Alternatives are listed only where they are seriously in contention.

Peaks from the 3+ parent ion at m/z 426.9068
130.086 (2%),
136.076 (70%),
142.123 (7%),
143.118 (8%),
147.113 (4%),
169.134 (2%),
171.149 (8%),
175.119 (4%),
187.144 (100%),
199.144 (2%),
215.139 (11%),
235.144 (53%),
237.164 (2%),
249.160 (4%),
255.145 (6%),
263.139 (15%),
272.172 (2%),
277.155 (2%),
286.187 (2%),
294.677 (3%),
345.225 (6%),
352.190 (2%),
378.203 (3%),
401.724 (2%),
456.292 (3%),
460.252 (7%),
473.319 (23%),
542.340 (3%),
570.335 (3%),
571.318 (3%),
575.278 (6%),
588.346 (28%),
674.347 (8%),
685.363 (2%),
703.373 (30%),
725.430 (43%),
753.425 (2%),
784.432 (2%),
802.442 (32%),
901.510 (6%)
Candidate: TIYVVDN(deam)GLRK (0.99)
Mods: deamidation on N7
Formula: C57H95N15O18
Monoisotopic mass: 1277.6980 Da
Error: +0.5 ppm
Bond coverage: 7 of 10
From protein: Protein unc-45 homolog B (UNC45B, Q8IWX7)
Residues: 320-330
Species: Homo sapiens
Fragment matches:
130.086 (2%) <y1-NH3>,
136.076 (70%) <imm Y>,
142.123 (7%) <?>,
143.118 (8%) <?>,
147.113 (4%) <y1>,
169.134 (2%) <?>,
171.149 (8%) <internal-VV-CO>,
175.119 (4%) <?>,
187.144 (100%) <a2>,
199.144 (2%) <internal-VV>,
215.139 (11%) <b2>,
235.144 (53%) <internal-YV-CO>,
237.164 (2%) <y4++>,
249.160 (4%) <internal-IY-CO>,
255.145 (6%) <?>,
263.139 (15%) <internal-YV>,
272.172 (2%) <?>,
277.155 (2%) <internal-IY>,
286.187 (2%) <y2-NH3>,
294.677 (3%) <y5++>,
345.225 (6%) <?>,
352.190 (2%) <y6++>,
378.203 (3%) <b3>,
401.724 (2%) <y7++>,
456.292 (3%) <y4-NH3>,
460.252 (7%) <?>,
473.319 (23%) <y4>,
542.340 (3%) <?>,
570.335 (3%) <?>,
571.318 (3%) <y5-NH3>,
575.278 (6%) <?>,
588.346 (28%) <y5>,
674.347 (8%) <?>,
685.363 (2%) <y6-H2O>,
703.373 (30%) <y6>,
725.430 (43%) <?>,
753.425 (2%) <?>,
784.432 (2%) <y7-H2O>,
802.442 (32%) <y7>,
901.510 (6%) <y8>

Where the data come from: The analysed material came from Homo sapiens. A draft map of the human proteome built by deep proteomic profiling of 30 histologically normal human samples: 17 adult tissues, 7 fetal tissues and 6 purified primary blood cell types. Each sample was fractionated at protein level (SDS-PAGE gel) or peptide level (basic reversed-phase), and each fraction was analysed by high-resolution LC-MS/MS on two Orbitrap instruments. Experimental condition: clinical group: histologically normal; time: fetal; material: heart; extract: SDS-PAGE gel protein fractionation; method: gel fractionation, LTQ Orbitrap Velos; fraction: 10. enzyme=trypsin. Fragmentation by HCD.